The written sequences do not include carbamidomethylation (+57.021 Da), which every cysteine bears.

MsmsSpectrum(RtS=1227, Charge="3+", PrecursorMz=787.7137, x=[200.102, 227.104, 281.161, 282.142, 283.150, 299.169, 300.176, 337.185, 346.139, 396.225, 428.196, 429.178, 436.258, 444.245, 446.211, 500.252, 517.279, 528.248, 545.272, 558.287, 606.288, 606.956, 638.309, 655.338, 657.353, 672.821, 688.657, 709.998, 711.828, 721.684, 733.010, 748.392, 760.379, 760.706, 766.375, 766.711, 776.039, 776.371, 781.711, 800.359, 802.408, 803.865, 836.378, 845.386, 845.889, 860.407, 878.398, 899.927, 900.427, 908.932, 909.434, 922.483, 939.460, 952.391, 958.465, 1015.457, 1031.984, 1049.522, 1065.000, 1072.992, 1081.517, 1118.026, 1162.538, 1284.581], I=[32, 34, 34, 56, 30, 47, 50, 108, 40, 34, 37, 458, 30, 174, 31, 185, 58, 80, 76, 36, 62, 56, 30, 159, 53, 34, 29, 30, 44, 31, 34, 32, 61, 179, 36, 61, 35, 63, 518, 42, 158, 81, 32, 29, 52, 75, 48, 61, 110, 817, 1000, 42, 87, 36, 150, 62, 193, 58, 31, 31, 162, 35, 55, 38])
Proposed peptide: QAVM(ox)VPLGQHSEEHFPNPEAK [firm]
Modified residues: oxidation on M4
Formula: C103H157N29O33S
Calculated monoisotopic mass: 2360.1219 Da
Error: -1.1 ppm
Explained intensity: 76%
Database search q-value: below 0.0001
Protein match: Polyunsaturated fatty acid lipoxygenase ALOX15 (Alox15, P39654)
Protein's organism: Mus musculus
Fragment annotation: y16^2+ isotope (909.434), y16^2+ (908.932), p-H2O^3+ (781.711), b4-NH3 (429.178), y18^2+ (1031.984), y4 (444.245), y19^2+ (1081.517), y6 (655.338), y7 (802.408), y17^2+ (958.465), y16-H2O^2+ isotope (900.427), y8 (939.460), y14^2+ (803.865), b5-NH3 (528.248), b5 (545.272), y15^2+ (860.407), p-CH4SO^3+ isotope (766.711), y16-H2O^2+ (899.927), y19-CH4SO^2+ (1049.522), a5 (517.279), b3-NH3 (282.142), b15-NH3^2+ isotope (845.889), b3 (299.169), b9-H2O (922.483), y11 (1284.581), b4-H2O (428.196), p-CH4SO^3+ (766.375), y5 (558.287), internal PE (227.104), b3-H2O (281.161), internal PLGQ (396.225), b2 (200.102), y6-NH3 (638.309), b15-NH3^2+ (845.386)

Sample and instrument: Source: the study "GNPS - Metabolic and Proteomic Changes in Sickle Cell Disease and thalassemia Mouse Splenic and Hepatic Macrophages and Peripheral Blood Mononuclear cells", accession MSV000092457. Sample source (organism): Mus musculus. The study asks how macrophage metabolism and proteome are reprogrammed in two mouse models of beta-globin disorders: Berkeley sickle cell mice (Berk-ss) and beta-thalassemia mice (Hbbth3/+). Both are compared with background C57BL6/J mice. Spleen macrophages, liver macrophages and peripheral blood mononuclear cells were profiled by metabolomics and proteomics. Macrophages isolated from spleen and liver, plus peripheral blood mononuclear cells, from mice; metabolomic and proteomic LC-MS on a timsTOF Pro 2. Sample details: material: spleen macrophages; health: beta-thalassemia; genotype: Hbbth3/+ (heterozygous beta1/beta2 globin deletion). Digestion enzyme: trypsin. MS/MS acquired on timsTOF Pro 2.